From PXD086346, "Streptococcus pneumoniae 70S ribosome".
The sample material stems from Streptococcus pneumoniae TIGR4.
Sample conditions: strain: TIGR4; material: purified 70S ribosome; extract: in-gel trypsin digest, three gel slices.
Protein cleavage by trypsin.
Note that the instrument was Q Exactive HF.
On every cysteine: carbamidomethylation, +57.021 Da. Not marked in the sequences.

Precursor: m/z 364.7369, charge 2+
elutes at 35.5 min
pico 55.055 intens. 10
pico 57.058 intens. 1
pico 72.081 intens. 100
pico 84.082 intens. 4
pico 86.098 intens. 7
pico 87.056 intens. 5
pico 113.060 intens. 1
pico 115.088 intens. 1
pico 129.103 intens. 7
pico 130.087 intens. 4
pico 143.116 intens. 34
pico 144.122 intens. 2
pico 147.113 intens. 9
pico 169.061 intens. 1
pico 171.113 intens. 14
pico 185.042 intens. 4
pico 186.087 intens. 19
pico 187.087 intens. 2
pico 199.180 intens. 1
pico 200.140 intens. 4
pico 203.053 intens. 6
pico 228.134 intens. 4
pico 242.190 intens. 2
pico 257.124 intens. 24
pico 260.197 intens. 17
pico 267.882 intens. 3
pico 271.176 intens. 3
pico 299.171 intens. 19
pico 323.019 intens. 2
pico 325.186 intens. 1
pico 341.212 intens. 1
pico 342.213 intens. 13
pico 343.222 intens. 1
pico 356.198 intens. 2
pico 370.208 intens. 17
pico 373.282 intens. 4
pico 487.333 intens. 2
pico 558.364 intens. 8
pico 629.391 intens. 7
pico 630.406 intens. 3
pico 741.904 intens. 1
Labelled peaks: 72.081 -> V immonium, 84.082 -> K-NH3 immonium, 86.098 -> L/I immonium, 87.056 -> N immonium, 129.103 -> y1-H2O, 130.087 -> y1-NH3, 143.116 -> a2, 147.113 -> y1, 171.113 -> b2, 186.087 -> AN internal, 200.140 -> NI-CO internal, 228.134 -> NI internal, 257.124 -> AAN internal, 260.197 -> y2, 299.171 -> ANI internal, 356.198 -> b4, 370.208 -> AANI internal, 373.282 -> y3, 487.333 -> y4, 558.364 -> y5, 629.391 -> y6
Candidate: VAANIIK
ID confidence: 0.99
Alternative assignments: none found
Modifications: none
Calculated mass: 727.4592 Da
Backbone bonds with an ion: 6 of 6
From protein: PTS system mannose-specific EIIAB component (manL, A0A0H2UN99)
Position in protein: 121-127
Neutral mass: 727.459 Da